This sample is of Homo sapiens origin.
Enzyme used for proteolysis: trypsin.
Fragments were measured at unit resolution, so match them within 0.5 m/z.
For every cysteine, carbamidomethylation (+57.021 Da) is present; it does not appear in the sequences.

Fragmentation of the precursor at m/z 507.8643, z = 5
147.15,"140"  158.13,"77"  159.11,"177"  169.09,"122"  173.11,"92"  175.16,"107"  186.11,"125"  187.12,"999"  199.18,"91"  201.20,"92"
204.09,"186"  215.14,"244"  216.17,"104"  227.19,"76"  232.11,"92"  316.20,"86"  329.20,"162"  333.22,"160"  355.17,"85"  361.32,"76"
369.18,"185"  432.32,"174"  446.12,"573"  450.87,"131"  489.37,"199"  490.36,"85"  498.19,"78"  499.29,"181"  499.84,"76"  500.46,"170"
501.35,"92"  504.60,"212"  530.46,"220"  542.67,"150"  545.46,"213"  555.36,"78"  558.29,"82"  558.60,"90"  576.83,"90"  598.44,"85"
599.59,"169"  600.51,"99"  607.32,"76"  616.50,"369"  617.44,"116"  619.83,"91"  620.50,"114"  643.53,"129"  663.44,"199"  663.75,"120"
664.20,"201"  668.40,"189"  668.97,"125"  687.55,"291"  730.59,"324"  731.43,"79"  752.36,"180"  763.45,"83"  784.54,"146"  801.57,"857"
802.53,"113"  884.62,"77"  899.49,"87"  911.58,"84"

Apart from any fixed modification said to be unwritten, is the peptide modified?
No, there is none to report.

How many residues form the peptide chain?
Its length is 23 residues.

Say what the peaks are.
175.16 -> y1; 204.09 -> a2; 232.11 -> b2; 333.22 -> y3 or b3; 432.32 -> y4; 489.37 -> y5; 490.36 -> y5 13C; 504.60 -> precursor-H2O^5+; 599.59 -> y11^2+; 663.44 -> y12^2+ or y18^3+; 763.45 -> y14^2+; 801.57 -> y8-H2O; 802.53 -> y8-H2O 13C

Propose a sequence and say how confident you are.
CATSKPAFFAEKLHQAMKGVGTR - high, 99%

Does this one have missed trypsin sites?
2, after K12 and K18.

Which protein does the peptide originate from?
Annexin A1 (ANXA1, P04083), residues 270 to 292.